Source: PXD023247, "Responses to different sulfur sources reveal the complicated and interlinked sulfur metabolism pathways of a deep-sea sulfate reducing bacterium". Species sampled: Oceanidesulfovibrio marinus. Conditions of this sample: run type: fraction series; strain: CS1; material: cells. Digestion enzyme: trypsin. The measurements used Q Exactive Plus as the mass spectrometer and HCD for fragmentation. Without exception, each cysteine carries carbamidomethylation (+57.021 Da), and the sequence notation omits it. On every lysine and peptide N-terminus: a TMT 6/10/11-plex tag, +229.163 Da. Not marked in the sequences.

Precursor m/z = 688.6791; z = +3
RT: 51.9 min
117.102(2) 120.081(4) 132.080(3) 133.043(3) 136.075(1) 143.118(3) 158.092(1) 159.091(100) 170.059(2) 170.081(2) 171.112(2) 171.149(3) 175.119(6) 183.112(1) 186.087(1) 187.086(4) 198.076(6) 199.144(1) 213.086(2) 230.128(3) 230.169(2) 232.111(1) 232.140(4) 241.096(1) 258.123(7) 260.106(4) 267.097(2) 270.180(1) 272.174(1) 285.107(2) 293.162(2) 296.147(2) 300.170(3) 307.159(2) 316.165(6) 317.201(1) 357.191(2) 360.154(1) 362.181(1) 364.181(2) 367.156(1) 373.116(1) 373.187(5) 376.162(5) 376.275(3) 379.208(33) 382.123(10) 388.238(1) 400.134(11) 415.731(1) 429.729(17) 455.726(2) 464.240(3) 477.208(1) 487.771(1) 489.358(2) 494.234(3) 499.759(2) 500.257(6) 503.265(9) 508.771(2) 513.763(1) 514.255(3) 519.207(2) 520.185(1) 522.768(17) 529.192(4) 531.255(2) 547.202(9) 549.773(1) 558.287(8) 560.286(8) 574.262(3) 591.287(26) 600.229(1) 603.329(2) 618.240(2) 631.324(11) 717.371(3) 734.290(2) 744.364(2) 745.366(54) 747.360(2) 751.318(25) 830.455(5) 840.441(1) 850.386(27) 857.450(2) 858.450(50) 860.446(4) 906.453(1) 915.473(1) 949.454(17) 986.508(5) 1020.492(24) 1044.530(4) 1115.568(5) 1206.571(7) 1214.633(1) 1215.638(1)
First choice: SADGANLWAVVCPDFGR (0.99)
PTMs: only the fixed ones; Elemental formula: C88[13C]4H139N24[15N]O27S; Calculated monoisotopic mass: 2063.0097 Da; Mass error: +2.8 ppm; Share of listed intensity explained: 75%; Backbone bonds with an ion: 16 of 16; Measured neutral mass: 2063.015 Da; Peptide ends: one end was not made by the enzyme
Peak assignments: 175.119 y1+ | 232.140 y2+ | 379.208 y3+ | 494.234 y4+ | 591.287 y5+ | 296.147 y5++ | 751.318 y6+ | 376.162 y6++ | 850.386 y7+ | 949.454 y8+ | 1020.492 y9+ | 1206.571 y10+ | 317.201 b1+ | 388.238 b2+ | 503.265 b3+ | 560.286 b4+ | 631.324 b5+ | 745.366 b6+ | 858.450 b7+ | 1044.530 b8+ | 1115.568 b9+ | 1214.633 b10+ | 158.092 y1-NH3+ | 362.181 y3-NH3+ | 477.208 y4-NH3+ | 574.262 y5-NH3+ | 734.290 y6-NH3+ | 367.156 y6-H2O++ | 744.364 y13-NH3++ | 840.441 b7-H2O+ | 603.329 a5+ | 717.371 a6+ | 830.455 a7+ | 143.118 internal-AV-CO | 171.112 internal-AV | 171.149 internal-VV-CO | 186.087 internal-AN | 199.144 internal-VV | 213.086 internal-PD | 230.128 internal-WA-CO | 232.111 internal-VC-CO | 258.123 internal-WA | 260.106 internal-VC | 270.180 internal-AVV | 272.174 internal-LW-CO | 300.170 internal-LW | 357.191 internal-WAV | 360.154 internal-PDF | 373.116 internal-CPD | 520.185 internal-CPDF | 120.081 F immonium | 133.043 C(cam) immonium | 159.091 W immonium | 230.169 intact tag | 1215.638 b10+ M+1